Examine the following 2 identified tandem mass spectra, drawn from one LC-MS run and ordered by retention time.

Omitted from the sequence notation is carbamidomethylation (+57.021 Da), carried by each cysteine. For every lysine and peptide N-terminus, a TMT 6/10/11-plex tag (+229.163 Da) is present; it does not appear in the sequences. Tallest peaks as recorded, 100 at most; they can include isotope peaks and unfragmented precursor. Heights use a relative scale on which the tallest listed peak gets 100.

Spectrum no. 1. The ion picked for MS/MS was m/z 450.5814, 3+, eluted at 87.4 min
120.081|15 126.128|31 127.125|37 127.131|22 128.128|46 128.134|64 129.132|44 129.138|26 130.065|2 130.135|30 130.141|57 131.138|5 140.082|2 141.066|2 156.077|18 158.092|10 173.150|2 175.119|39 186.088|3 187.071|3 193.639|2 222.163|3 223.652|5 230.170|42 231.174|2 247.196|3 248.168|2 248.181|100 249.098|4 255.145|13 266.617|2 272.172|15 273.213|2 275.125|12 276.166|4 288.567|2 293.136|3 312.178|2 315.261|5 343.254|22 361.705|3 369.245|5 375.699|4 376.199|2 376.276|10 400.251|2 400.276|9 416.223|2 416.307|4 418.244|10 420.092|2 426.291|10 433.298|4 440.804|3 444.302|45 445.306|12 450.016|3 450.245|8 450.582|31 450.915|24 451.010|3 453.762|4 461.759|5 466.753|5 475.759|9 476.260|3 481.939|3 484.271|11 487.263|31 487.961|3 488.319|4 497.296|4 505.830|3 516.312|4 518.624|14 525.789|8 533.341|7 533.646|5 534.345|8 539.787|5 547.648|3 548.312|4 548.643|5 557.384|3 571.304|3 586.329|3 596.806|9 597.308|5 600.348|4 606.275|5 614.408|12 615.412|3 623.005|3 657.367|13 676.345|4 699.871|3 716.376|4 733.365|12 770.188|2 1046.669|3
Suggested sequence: RFCGLSQPR, 0.99
Modifications: only the fixed ones
Calculated mass: 1348.7237 Da
Precursor mass error: -1.0 ppm
Share of listed intensity explained: 58%
Species: Homo sapiens
Order taken from the database: none
What each peak is: 120.08: immonium F; 126.13: reporter; 127.13: reporter; 127.13: reporter; 128.13: reporter; 128.13: reporter; 129.13: reporter; 129.14: reporter; 130.14: reporter; 130.14: reporter; 131.14: reporter; 158.09: y_1-NH3; 175.12: y_1; 193.64: b_1++; 230.17: intact tag; 231.17: intact tag iso1; 255.15: y_2-NH3; 272.17: y_2; 375.70: b_4++; 376.20: b_4++ iso1; 450.58: p+++; 450.92: p+++ iso1; 466.75: b_6-H2O++; 475.76: b_6++; 476.26: b_6++ iso1; 487.26: y_4; 516.31: b_2-NH3; 533.34: b_2; 539.79: b_7++; 600.35: y_5; 657.37: y_6; 676.35: b_3-NH3; 733.37: b_4-NH3

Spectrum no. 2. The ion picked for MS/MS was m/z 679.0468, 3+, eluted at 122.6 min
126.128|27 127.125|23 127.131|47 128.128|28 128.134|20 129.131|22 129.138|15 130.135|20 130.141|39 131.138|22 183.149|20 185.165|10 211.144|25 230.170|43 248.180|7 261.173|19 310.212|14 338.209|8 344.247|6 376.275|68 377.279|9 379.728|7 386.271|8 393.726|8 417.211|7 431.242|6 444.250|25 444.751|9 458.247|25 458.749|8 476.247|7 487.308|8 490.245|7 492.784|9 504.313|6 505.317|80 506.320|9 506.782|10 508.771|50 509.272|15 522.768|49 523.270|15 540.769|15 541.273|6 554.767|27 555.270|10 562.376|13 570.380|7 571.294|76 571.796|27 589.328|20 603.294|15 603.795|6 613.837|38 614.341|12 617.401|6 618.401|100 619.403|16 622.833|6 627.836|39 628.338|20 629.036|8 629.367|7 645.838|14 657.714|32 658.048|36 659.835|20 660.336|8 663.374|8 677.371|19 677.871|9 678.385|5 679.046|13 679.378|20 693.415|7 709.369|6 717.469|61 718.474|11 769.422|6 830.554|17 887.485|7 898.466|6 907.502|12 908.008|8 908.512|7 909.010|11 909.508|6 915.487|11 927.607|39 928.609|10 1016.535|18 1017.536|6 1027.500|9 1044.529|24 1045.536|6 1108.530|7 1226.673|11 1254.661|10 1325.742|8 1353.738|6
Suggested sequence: RYGPM[Oxidation]EEPLVIEK, 0.99
Modifications: oxidation on M5
Calculated mass: 2034.1225 Da
Precursor mass error: -2.0 ppm
Share of listed intensity explained: 57%
Species: Homo sapiens
Order taken from the database: Y2-E6
What each peak is: 126.13: reporter; 127.13: reporter; 127.13: reporter; 128.13: reporter; 128.13: reporter; 129.13: reporter; 129.14: reporter; 130.14: reporter; 130.14: reporter; 131.14: reporter; 230.17: intact tag; 310.21: internal-PLV; 376.28: y_1; 377.28: y_1 iso1; 386.27: b_1; 417.21: b_5-NH3++; 487.31: y_2-H2O; 490.25: b_6++; 505.32: y_2; 506.32: y_2 iso1; 554.77: b_7++; 555.27: b_7++ iso1; 589.33: b_3-NH3; 603.29: b_8++; 603.80: b_8++ iso1; 618.40: y_3; 619.40: y_3 iso1; 657.71: p-CH4SO+++; 658.05: p-CH4SO+++ iso1; 659.84: b_9++; 660.34: b_9++ iso1; 679.05: p+++; 679.38: p+++ iso1; 709.37: b_10++; 717.47: y_4; 718.47: y_4 iso1; 830.55: y_5; 915.49: b_6-CH4SO; 927.61: y_6; 928.61: y_6 iso1; 1044.53: b_7-CH4SO; 1045.54: b_7-CH4SO iso1; 1108.53: b_7; 1254.66: b_9-CH4SO; 1353.74: b_10-CH4SO

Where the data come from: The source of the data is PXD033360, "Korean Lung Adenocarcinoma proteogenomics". The sample was prepared from Homo sapiens. The sample: material: lung tissue; clinical group: never-smoker lung adenocarcinoma without EGFR or ALK alteration; extract: tryptic peptides, high-pH reversed-phase fraction, global proteome; fraction: 10. Digested with trypsin. Run on Q Exactive, fragmented with HCD.